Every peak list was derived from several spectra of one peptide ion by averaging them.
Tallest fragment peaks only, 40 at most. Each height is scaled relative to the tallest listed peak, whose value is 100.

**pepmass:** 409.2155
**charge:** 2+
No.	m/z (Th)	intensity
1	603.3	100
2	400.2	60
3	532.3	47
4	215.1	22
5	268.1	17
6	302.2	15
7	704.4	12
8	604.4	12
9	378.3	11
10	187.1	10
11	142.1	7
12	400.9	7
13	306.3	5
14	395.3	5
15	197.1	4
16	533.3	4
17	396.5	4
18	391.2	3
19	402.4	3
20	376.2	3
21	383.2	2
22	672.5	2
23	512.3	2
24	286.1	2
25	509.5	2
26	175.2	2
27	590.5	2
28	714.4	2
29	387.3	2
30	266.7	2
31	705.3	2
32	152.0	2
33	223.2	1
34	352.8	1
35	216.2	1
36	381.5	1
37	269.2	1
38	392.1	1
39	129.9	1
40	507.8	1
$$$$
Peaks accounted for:
306.3 y2
532.3 y4
603.3 y5
302.2 y5^2
704.4 y6
215.1 b2
383.2 b4
512.3 b5
197.1 b2-H2O
268.1 b3-H2O
187.1 a2
400.2 prec-H2O^2
533.3 y4+i
604.4 y5+i
705.3 y6+i
Candidate sequences:
1) ITAPEMR [secure]
Modified residues: none | Molecular formula: C34H60N10O11S | Backbone bonds with an ion: 5 of 6 | Protein: Coagulation factor IX (F9, Q804X6) | Location: 174-180 | Order not fixed by the main ion series: M6-R7

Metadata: Sample: Gallus gallus. The data were collected using CID fragmentation. Fragment masses are of low resolution, good to about 0.5 m/z.